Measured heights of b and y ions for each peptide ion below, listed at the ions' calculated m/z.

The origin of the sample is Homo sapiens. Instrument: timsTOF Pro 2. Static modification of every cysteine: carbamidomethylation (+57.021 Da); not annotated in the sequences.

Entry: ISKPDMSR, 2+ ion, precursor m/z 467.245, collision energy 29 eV
393.191, 560 <y(3)>
508.218, 345 <y(4)>
605.271, 999 <y(5)>
733.366, 165 <y(6)>
820.398, 316 <y(7)>

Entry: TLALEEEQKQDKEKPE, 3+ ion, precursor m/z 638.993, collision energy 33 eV
245.113, 160 <y(2)>
286.176, 131 <b(3)>
437.219, 254 <y(7)²⁺>
501.267, 91 <y(8)²⁺>
502.251, 338 <y(4)>
528.303, 312 <b(5)>
565.296, 189 <y(9)²⁺>
630.346, 236 <y(5)>
657.345, 203 <b(6)>
694.339, 596 <y(11)²⁺>
745.373, 530 <y(6)>
758.860, 243 <y(12)²⁺>
786.388, 272 <b(7)>
815.402, 410 <y(13)²⁺>
850.921, 999 <y(14)²⁺>
873.431, 251 <y(7)>
907.463, 200 <y(15)²⁺>
1001.526, 76 <y(8)>
1129.585, 280 <y(9)>
1258.627, 73 <y(10)>
1516.713, 182 <y(12)>

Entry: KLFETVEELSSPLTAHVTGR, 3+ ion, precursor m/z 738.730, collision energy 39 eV
285.161, 761 <y(5)²⁺>
320.680, 721 <y(6)²⁺>
333.188, 278 <y(3)>
432.257, 284 <y(4)>
476.272, 596 <y(9)²⁺>
488.753, 569 <b(8)²⁺>
518.297, 179 <b(4)>
519.788, 800 <y(10)²⁺>
545.295, 536 <b(9)²⁺>
569.315, 284 <y(5)>
619.345, 476 <b(5)>
640.353, 225 <y(6)>
684.367, 430 <y(13)²⁺>
718.413, 278 <b(6)>
737.395, 232 <b(13)²⁺>
741.400, 529 <y(7)>
847.456, 470 <b(7)>
854.484, 483 <y(8)>
891.967, 536 <b(16)²⁺>
913.468, 291 <y(17)²⁺>
941.501, 734 <b(17)²⁺>
951.537, 999 <y(9)>
976.499, 509 <b(8)>
987.002, 318 <y(18)²⁺>
1038.569, 298 <y(10)>
1043.544, 569 <y(19)²⁺>
1089.583, 205 <b(9)>
1125.601, 172 <y(11)>
1176.615, 344 <b(10)>
1360.699, 245 <b(12)>

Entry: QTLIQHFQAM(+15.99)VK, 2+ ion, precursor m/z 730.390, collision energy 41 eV
343.198, 738 <b(3)>
393.217, 384 <y(3)>
456.282, 430 <b(4)>
464.254, 830 <y(4)>
584.340, 338 <b(5)>
592.312, 853 <y(5)>
721.399, 999 <b(6)>
739.381, 592 <y(6)>
868.468, 77 <b(7)>
876.440, 392 <y(7)>
996.526, 592 <b(8)>
1004.498, 784 <y(8)>
1117.582, 353 <y(9)>
1230.666, 69 <y(10)>

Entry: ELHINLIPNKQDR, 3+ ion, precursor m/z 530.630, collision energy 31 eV
243.134, 141 <b(2)>
273.653, 138 <y(4)²⁺>
290.146, 135 <y(2)>
304.164, 98 <b(5)²⁺>
330.675, 123 <y(5)²⁺>
379.201, 243 <y(6)²⁺>
380.193, 142 <b(3)>
418.204, 115 <y(3)>
435.743, 130 <y(7)²⁺>
493.277, 196 <b(4)>
546.299, 188 <y(4)>
549.307, 117 <y(9)²⁺>
605.849, 217 <y(10)²⁺>
607.320, 291 <b(5)>
660.342, 160 <y(5)>
674.378, 91 <y(11)²⁺>
708.386, 75 <b(12)²⁺>
720.404, 406 <b(6)>
757.395, 999 <y(6)>
833.488, 115 <b(7)>
870.479, 91 <y(7)>
930.541, 88 <b(8)>
983.563, 141 <y(8)>
1097.606, 134 <y(9)>
1210.690, 36 <y(10)>

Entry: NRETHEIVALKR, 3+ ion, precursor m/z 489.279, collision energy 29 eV
303.214, 329 <y(2)>
319.654, 722 <b(5)²⁺>
384.175, 659 <b(6)²⁺>
400.194, 600 <b(3)>
416.298, 214 <y(3)>
440.717, 855 <b(7)²⁺>
487.335, 364 <y(4)>
490.251, 751 <b(8)²⁺>
501.242, 393 <b(4)>
525.770, 462 <b(9)²⁺>
533.822, 537 <y(9)²⁺>
582.312, 306 <b(10)²⁺>
586.404, 872 <y(5)>
598.343, 918 <y(10)²⁺>
638.300, 814 <b(5)>
699.488, 999 <y(6)>
767.343, 283 <b(6)>
828.530, 375 <y(7)>
880.427, 294 <b(7)>
965.589, 156 <y(8)>

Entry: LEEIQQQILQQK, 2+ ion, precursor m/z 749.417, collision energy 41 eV
243.134, 695 <b(2)>
372.177, 663 <b(3)>
403.230, 576 <y(3)>
485.261, 328 <b(4)>
516.314, 576 <y(4)>
613.319, 999 <b(5)>
629.398, 759 <y(5)>
741.378, 551 <b(6)>
757.457, 448 <y(6)>
869.436, 304 <b(7)>
885.515, 751 <y(7)>
982.520, 216 <b(8)>
1013.574, 991 <y(8)>
1126.658, 376 <y(9)>
1223.663, 208 <b(10)>
1255.700, 392 <y(10)>
1351.722, 240 <b(11)>

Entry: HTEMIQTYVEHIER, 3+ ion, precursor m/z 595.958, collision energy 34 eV
306.644, 679 <b(5)²⁺>
368.156, 345 <b(3)>
417.246, 715 <y(3)>
473.243, 530 <y(7)²⁺>
499.197, 808 <b(4)>
554.305, 956 <y(4)>
587.796, 672 <y(9)²⁺>
612.281, 697 <b(5)>
644.338, 574 <y(10)²⁺>
683.347, 691 <y(5)>
685.314, 487 <b(11)²⁺>
740.340, 999 <b(6)>
774.380, 364 <y(12)²⁺>
782.416, 456 <y(6)>
806.377, 697 <b(13)²⁺>
824.904, 327 <y(13)²⁺>
841.387, 407 <b(7)>
945.479, 284 <y(7)>
1004.451, 302 <b(8)>
1046.526, 598 <y(8)>
1174.585, 253 <y(9)>
1232.562, 68 <b(10)>
1287.669, 296 <y(10)>